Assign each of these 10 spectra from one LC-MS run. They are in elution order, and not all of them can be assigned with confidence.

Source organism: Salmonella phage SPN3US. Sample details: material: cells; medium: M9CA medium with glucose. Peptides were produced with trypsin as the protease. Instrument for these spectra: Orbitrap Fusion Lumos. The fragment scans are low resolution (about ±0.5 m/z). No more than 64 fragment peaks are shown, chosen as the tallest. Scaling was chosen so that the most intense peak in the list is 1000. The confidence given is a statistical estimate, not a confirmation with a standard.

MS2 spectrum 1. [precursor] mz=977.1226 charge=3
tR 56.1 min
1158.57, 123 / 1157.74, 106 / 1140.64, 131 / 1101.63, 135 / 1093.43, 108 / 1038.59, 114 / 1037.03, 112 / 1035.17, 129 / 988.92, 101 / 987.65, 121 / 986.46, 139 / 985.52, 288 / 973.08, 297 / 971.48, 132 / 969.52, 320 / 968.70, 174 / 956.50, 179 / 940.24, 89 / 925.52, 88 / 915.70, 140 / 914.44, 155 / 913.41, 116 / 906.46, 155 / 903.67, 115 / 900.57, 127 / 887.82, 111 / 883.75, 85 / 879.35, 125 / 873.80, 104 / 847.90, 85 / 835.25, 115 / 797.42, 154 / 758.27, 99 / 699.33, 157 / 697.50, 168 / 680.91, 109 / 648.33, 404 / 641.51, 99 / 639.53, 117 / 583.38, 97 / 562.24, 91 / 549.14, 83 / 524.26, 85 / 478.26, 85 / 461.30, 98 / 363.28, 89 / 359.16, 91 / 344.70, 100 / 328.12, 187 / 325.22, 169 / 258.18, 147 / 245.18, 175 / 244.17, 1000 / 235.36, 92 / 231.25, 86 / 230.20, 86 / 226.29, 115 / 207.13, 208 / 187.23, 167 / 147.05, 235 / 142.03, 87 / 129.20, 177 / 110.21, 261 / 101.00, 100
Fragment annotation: 147.05 [y1], 244.17 [y2], 478.26 [y4], 641.51 [y5], 985.52 [y9], 1157.74 [y11], 697.50 [y13^2], 915.70 [b15^2], 973.08 [b16^2], 1101.63 [b19^2], 129.20 [y1-18], 363.28 [y3-18], 797.42 [y7-18], 325.22 [b3-18], 187.23 [a2], 971.48 [prec-18^3], 110.21 [H immonium], 986.46 [y9+i]
Possible peptides:
  LTQEQM(+15.99)DNFRQEVHGN(+0.98)GLSSYPHPK | 90%
Formula: C125H189N37O43S

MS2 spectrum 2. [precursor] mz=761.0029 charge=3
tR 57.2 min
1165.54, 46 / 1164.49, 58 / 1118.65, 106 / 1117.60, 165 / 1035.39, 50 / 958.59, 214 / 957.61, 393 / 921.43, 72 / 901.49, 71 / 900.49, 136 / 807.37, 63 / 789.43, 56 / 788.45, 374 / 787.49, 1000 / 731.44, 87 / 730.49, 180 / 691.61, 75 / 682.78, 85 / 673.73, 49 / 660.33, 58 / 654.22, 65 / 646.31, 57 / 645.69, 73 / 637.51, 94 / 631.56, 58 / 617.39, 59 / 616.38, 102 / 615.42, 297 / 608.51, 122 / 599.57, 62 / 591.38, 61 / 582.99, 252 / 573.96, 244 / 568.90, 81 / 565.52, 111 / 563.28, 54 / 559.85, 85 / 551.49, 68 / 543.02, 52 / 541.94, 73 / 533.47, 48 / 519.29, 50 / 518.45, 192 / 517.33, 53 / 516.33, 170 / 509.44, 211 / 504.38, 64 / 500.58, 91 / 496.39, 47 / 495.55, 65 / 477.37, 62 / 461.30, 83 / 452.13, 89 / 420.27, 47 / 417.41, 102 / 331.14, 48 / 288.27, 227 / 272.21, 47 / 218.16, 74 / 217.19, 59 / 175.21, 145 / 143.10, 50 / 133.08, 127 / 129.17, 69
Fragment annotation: 175.21 [y1], 288.27 [y2], 417.41 [y3], 516.33 [y4], 615.42 [y5], 730.49 [y6], 787.49 [y7], 900.49 [y8], 957.61 [y9], 1117.60 [y10], 563.28 [b4], 807.37 [b6], 921.43 [b7], 1035.39 [b8], 518.45 [b8^2], 1164.49 [b9], 582.99 [b9^2], 660.33 [b5-18], 573.96 [b9-18^2], 461.30 [b7^2 or b11^3], 517.33 [y4+i], 616.38 [y5+i], 731.44 [y6+i], 788.45 [y7+i], 901.49 [y8+i], 958.59 [y9+i], 1118.65 [y10+i], 1165.54 [b9+i]
Possible peptides:
  (+42.01)-M(+15.99)HVHDENNEC(+57.02)GIGDVVEIR | 55%
  other | 45%

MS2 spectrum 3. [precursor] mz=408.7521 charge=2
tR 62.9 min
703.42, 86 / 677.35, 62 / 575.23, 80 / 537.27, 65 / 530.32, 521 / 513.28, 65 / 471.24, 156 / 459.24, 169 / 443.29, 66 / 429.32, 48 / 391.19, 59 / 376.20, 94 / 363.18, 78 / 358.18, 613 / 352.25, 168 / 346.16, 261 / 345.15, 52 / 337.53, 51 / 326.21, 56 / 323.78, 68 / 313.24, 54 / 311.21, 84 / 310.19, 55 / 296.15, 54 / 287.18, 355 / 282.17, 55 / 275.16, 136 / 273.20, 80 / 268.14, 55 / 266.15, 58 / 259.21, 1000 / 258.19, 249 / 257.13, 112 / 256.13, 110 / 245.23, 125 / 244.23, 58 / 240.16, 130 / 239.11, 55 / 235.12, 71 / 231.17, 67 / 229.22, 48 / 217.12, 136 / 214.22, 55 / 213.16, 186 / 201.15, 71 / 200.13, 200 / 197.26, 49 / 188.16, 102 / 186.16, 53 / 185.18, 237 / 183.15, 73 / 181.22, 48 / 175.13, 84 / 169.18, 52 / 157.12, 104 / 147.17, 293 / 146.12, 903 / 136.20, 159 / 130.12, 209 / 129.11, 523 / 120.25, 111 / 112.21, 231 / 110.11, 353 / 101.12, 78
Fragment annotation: 275.16 [y2], 346.16 [y3], 459.24 [y4], 530.32 [y5], 677.35 [y6], 287.18 [b2], 358.18 [b3], 471.24 [b4], 129.11 [y1-18], 257.13 [y2-18], 258.19 [y2-17], 513.28 [y5-17], 112.21 [a1], 259.21 [a2], 443.29 [a4]
Possible peptides:
  (+26.02)-IFALAQK | 85%
  other | 15%

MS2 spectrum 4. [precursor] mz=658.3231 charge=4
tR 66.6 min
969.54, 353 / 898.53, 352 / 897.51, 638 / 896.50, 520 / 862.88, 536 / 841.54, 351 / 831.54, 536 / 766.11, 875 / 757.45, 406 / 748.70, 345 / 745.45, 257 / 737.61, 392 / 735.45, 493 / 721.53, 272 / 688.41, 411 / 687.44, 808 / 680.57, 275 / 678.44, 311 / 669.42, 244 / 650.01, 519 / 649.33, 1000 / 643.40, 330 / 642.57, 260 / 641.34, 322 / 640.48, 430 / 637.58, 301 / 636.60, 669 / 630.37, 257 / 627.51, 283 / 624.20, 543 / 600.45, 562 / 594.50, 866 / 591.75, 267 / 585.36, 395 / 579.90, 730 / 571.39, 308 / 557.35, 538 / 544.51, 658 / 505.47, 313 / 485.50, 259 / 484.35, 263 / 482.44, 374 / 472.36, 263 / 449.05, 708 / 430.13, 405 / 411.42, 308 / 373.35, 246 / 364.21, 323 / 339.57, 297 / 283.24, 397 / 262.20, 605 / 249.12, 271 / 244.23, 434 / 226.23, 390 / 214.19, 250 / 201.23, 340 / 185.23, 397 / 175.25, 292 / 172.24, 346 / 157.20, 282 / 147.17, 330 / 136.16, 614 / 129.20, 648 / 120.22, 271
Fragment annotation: 147.17 [y1], 262.20 [y2], 757.45 [y7], 680.57 [y12^2], 737.61 [y13^2], 766.11 [y14^2], 831.54 [y15^2], 226.23 [b2], 600.45 [b5], 687.44 [b6], 841.54 [b8], 969.54 [b9], 636.60 [b12^2], 129.20 [y1-18], 484.35 [b4-17], 669.42 [b6-18], 627.51 [b12-18^2], 120.22 [F immonium], 688.41 [b6+i]
Possible peptides:
  KPQFVSPGQMGNIVDKFHEGGN(+0.98)DK | 90%
Formula: C115H176N32O37S

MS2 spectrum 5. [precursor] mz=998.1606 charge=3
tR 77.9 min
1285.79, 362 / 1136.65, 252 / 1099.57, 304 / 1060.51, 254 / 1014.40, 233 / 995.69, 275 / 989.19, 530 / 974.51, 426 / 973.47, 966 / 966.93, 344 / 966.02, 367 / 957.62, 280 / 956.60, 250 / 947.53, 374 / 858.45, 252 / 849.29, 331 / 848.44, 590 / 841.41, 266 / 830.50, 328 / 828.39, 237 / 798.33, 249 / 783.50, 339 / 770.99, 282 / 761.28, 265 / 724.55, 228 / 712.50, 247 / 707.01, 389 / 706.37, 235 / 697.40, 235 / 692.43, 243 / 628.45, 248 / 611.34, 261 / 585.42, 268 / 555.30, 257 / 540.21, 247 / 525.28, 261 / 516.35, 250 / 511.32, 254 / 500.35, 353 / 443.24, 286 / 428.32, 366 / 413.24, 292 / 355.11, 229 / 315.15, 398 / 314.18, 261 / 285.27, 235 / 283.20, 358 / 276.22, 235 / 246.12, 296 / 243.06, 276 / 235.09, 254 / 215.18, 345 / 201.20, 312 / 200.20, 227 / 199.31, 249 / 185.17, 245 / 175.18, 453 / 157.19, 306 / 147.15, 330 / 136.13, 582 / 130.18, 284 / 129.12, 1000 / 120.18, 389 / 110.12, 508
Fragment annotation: 147.15 [y1], 276.22 [y2], 413.24 [y3], 500.35 [y4], 628.45 [y5], 848.44 [y7], 947.53 [y8], 1060.51 [y9], 761.28 [y18^3], 285.27 [b2], 511.32 [b4], 858.45 [b7], 973.47 [b8], 1136.65 [b9], 770.99 [b12^2], 828.39 [b13^2], 611.34 [y5-17], 841.41 [b7-17], 956.60 [b8-17], 957.62 [b15-18^2], 129.12 [a1 or y1-18], 706.37 [b11^2 or y17-18^3], 110.12 [H immonium], 120.18 [F immonium], 136.13 [Y immonium], 849.29 [y7+i], 974.51 [b8+i]
Possible peptides:
  RKPESIFDYKFEDFEIVGYQSHEK at M+1 | 99%
Formula: C138H199N33O42

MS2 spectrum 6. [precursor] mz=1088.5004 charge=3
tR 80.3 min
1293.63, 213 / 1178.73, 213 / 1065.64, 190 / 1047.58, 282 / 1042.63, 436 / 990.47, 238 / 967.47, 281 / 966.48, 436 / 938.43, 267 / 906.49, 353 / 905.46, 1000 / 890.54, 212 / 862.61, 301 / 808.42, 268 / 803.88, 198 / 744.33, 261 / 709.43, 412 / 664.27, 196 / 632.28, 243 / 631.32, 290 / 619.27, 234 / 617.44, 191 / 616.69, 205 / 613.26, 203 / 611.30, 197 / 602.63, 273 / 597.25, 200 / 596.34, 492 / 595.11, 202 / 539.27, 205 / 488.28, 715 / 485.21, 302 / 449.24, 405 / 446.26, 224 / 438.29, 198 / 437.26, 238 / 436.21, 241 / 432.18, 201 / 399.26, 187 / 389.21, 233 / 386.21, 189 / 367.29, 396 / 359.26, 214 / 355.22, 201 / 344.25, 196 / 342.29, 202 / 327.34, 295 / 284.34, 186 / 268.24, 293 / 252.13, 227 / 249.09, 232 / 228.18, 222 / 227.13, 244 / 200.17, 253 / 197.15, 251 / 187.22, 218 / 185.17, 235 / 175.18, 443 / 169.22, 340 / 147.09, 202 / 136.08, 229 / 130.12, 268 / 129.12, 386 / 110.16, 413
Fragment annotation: 175.18 [y1], 449.24 [y3], 596.34 [y4], 709.43 [y5], 355.22 [y5^2], 808.42 [y6], 905.46 [y7], 1178.73 [y9], 1293.63 [y10], 664.27 [b6], 966.48 [b9], 611.30 [b12^2], 432.18 [y3-17], 890.54 [b17-18^2], 129.12 [a1], 200.17 [a2], 938.43 [a9], 136.08 [Y immonium], 597.25 [y4+i], 906.49 [y7+i], 967.47 [b9+i]
Possible peptides:
  RADASYSNTPGTVC(+57.02)AVM(+15.99)TADC(+57.02)LPVLFC(+57.02)NR at M+1 | 90%
Formula: C135H216N40O46S4

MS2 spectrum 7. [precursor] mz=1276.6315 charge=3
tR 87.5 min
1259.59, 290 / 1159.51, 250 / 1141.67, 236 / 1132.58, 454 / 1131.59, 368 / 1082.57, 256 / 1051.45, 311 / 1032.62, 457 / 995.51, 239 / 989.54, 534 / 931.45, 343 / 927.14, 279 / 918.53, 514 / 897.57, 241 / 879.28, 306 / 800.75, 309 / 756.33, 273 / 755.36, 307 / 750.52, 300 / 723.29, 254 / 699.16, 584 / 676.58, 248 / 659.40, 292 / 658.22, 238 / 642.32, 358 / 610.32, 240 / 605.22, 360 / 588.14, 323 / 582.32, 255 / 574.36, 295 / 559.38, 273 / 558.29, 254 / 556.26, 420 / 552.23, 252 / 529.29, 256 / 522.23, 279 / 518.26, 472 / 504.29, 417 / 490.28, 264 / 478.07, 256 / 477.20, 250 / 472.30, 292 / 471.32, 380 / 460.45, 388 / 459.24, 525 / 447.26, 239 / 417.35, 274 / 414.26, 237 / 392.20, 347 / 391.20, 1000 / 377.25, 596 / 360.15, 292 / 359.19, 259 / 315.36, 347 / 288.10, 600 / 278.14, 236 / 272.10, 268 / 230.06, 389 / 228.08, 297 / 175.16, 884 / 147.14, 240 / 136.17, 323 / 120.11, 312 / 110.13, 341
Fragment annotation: 175.16 [y1], 288.10 [y2], 417.35 [y3], 518.26 [y4], 918.53 [y8], 1032.62 [y9], 1131.59 [y10], 1259.59 [y11], 755.36 [y13^2], 995.51 [y17^2], 1051.45 [y28^3], 230.06 [b2], 377.25 [b3], 490.28 [b4], 605.22 [b5], 1141.67 [b10], 1159.51 [b21^2], 989.54 [b27^3], 359.19 [b3-18], 360.15 [b3-17], 659.40 [b18^3 or b6-17], 110.13 [H immonium], 120.11 [F immonium]
Possible peptides:
  NDFLDALNTHINAEGNVHNLDIHQVNGLTETEIR at M+1 | 95%
Formula: C163H256N50O57

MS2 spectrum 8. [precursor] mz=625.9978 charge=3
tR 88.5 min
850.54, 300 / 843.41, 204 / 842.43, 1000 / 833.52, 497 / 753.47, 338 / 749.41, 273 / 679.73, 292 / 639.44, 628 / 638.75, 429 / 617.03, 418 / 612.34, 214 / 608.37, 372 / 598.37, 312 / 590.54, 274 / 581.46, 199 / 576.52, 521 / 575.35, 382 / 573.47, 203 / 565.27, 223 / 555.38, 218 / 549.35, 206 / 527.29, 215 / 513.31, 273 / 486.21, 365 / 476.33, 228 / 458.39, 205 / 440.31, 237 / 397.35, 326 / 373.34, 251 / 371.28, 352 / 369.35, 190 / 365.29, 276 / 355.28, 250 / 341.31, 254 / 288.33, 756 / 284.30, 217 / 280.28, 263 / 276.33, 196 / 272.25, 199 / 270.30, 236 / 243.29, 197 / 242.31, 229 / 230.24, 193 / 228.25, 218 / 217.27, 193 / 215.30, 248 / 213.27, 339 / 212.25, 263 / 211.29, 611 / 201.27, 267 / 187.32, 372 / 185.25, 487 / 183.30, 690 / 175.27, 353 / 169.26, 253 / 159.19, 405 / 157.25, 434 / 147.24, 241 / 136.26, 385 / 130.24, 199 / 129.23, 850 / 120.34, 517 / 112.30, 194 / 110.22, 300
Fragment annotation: 175.27 [y1], 288.33 [y2], 842.43 [y7], 486.21 [y8^2], 397.35 [y10^3], 753.47 [y13^2], 833.52 [y14^2], 211.29 [b2], 371.28 [b3], 575.35 [b5], 157.25 [y1-18], 270.30 [y2-18], 112.30 [a1], 183.30 [a2], 373.34 [y6^2 or y9^3], 120.34 [F immonium], 843.41 [y7+i]
Possible peptides:
  (+26.02)-IAC(+57.02)FGLAFKPNIDDLR | 90%

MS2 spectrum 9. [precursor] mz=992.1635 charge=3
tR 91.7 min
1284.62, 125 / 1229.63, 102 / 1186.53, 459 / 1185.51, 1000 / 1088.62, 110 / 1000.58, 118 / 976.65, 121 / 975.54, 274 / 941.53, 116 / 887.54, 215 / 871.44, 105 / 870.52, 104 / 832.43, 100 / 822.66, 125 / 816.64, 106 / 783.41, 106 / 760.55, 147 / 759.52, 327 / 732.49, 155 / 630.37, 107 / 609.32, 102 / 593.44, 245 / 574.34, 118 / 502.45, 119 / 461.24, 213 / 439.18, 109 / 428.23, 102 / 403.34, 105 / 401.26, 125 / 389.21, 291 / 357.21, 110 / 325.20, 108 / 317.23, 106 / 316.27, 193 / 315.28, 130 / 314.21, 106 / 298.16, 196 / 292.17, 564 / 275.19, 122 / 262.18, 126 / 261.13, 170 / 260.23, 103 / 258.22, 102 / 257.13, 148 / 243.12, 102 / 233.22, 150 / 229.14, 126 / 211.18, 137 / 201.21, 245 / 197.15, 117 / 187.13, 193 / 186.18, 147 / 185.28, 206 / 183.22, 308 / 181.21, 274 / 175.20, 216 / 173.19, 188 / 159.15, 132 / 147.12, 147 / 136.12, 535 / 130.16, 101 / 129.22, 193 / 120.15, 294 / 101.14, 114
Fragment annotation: 147.12 [y1], 260.23 [y2], 461.24 [y4], 574.34 [y5], 759.52 [y7], 887.54 [y8], 1000.58 [y9], 201.21 [b2], 316.27 [b3], 129.22 [y1-18], 870.52 [y8-17], 183.22 [b2-18], 298.16 [b3-18], 783.41 [b7-17], 173.19 [a2], 1229.63 [y11 or b11-18], 120.15 [F immonium], 760.55 [y7+i]
Possible peptides:
  VTDLENQGKDFQQQ(+0.98)IDNLQGQINSLK | 20%
  VTDLENQGKDFQQ(+0.98)QIDNLQGQINSLK | 20%
  VTDLEN(+0.98)QGKDFQQQIDNLQGQINSLK | 15%
  VTDLENQGKDFQ(+0.98)QQIDNLQGQINSLK | 15%
  other | 30%
Same sequence; the site is what is uncertain.

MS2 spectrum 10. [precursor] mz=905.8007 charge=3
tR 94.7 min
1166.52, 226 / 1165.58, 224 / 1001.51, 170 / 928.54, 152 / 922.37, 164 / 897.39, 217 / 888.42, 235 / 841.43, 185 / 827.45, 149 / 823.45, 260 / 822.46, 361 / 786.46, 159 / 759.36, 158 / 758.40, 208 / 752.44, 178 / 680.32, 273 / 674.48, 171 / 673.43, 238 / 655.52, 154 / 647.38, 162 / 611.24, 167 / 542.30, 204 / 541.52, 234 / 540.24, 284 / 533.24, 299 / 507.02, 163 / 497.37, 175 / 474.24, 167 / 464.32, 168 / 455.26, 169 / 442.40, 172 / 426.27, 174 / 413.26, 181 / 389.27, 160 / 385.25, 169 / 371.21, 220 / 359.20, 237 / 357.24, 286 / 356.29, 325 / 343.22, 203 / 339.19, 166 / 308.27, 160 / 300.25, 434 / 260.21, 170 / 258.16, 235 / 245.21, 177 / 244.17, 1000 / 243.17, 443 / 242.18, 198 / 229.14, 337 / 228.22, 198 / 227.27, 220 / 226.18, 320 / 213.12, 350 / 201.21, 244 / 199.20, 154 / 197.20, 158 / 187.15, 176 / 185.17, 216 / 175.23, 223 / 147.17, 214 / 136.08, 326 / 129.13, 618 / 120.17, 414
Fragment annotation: no assignments
Possible peptides: no reliable match